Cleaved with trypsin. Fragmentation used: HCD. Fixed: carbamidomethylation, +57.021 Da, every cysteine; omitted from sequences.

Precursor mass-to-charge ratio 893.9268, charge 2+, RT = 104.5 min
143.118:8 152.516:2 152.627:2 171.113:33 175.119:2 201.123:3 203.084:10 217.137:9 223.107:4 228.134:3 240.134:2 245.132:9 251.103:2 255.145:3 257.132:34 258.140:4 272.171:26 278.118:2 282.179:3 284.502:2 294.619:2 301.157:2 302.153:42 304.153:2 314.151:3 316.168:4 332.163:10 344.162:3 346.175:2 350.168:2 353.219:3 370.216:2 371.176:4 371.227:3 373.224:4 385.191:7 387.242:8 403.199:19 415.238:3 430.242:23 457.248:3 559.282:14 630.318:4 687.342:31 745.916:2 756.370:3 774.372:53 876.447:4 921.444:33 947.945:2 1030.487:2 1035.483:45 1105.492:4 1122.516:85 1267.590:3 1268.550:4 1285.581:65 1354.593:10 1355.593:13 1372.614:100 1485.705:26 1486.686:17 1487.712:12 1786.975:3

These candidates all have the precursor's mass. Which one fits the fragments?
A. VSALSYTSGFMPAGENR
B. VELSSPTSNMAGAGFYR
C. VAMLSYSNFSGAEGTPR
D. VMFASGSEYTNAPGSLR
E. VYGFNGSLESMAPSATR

The answer is C. Match counts for b and y ions: 3 for A, 1 for B, 17 for C, 2 for D and 1 for E.

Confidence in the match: 0.99
Matched peaks: 1372.614 = y13; 1122.516 = y11; 1285.581 = y12; 774.372 = y8; 1035.483 = y10; 302.153 = b3; 921.444 = y9; 171.113 = b2; 687.342 = y7; 1485.705 = y14; 272.171 = y2; 430.242 = y4; 403.199 = internal-AMLS; 559.282 = y5; 1355.593 = y13-17; 203.084 = internal-AM; 332.163 = internal-MLS; 1354.593 = y13-18; 217.137 = internal-ML-28; 245.132 = internal-ML; 143.118 = a2; 387.242 = a4; 1268.550 = y12-17; 630.318 = y6; 316.168 = internal-AML; 373.224 = y3; 1105.492 = y11-17; 223.107 = internal-SY-28; 255.145 = y2-17; 415.238 = b4; 314.151 = internal-MLS-18; 201.123 = internal-LS; 756.370 = y8-18; 251.103 = internal-SY; 175.119 = y1